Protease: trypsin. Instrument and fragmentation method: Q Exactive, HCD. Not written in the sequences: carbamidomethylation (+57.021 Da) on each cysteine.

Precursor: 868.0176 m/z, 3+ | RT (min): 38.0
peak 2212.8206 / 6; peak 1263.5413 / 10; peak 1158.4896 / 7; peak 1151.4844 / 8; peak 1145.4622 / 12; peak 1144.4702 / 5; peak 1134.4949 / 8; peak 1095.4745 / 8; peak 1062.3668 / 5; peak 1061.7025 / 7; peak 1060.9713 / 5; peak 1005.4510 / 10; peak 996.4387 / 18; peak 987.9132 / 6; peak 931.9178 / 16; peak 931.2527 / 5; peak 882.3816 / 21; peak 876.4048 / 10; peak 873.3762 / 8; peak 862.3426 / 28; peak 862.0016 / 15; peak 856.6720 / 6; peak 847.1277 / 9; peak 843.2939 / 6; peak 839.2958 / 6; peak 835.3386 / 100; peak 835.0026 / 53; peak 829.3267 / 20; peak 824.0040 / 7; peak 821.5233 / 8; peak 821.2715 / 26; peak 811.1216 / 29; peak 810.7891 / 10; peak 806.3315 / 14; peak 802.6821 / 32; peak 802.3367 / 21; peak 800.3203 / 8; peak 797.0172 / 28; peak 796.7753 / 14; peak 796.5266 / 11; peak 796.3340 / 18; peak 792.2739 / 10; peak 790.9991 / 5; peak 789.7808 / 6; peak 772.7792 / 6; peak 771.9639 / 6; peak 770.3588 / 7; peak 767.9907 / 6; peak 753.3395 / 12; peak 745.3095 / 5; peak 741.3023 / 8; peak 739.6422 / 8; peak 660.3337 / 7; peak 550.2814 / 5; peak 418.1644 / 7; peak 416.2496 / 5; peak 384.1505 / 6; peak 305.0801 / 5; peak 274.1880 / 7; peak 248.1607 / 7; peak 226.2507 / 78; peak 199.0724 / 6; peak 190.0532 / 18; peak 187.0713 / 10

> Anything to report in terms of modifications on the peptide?
Yes, modified as follows: phosphorylation on S4.

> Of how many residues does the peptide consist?
Peptide length = 21 residues.

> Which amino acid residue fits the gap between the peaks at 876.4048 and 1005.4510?
They sit 129.0462 apart, and that matches glutamate (E) (residue mass 129.0426).

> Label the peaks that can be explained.
274.1880 [y_2 +VR], 660.3337 [y_5 +EQE], 876.4048 [y_7 +SE], 1005.4510 [y_8 +E], 1134.4949 [y_9 +E], 1263.5413 [y_10 +E], 753.3395 [y_12++ +NK], 882.3816 [y_14++ +EE], 931.9178 [y_15++ +V], 996.4387 [y_16++ +E], 1060.9713 [y_17++ +E], 1144.4702 [y_18++ +S(+79.97)], 187.0713 [b_2 +GE], 839.2958 [b_7], 873.3762 [y_14-H2O++], 987.9132 [y_16-NH3++], 1095.4745 [y_18-H3PO4++], 384.1505 [b_4-H3PO4], 741.3023 [b_7-H3PO4], 821.2715 [b_7-H2O], 862.0016 [precursor-H2O+++], 862.3426 [precursor-NH3+++]

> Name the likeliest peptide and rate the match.
GEQS(+79.97)EEVEENKEEESEEQEVR 99%